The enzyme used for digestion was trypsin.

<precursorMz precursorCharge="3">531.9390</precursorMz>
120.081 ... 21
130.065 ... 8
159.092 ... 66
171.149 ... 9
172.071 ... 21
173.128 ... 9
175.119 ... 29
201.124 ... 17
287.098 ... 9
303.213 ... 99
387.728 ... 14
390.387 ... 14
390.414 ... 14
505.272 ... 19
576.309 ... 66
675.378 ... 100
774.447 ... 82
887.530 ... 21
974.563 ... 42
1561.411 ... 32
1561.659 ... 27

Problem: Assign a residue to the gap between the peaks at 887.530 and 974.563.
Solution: They sit 87.033 apart, and that matches serine (S) (residue mass 87.032).

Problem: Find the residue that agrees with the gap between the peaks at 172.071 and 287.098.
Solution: Taking the difference yields 115.027, in agreement with aspartate (D), residue mass 115.027.

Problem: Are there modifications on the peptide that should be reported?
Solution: None.

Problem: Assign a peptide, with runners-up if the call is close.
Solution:
#1 NGDWFSIVVASDKR [99%]

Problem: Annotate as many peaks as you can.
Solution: 120.081 immonium F | 159.092 immonium W | 172.071 b2 | 173.128 int SI-CO | 175.119 y1 | 201.124 int SI | 287.098 b3 | 303.213 y2 | 387.728 y7++ | 505.272 y4 | 576.309 y5 | 675.378 y6 | 774.447 y7 | 887.530 y8 | 974.563 y9

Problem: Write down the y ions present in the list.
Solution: y1, y2, y4, y5, y6, y7, y8 and y9.

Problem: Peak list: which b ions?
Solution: b2 and b3.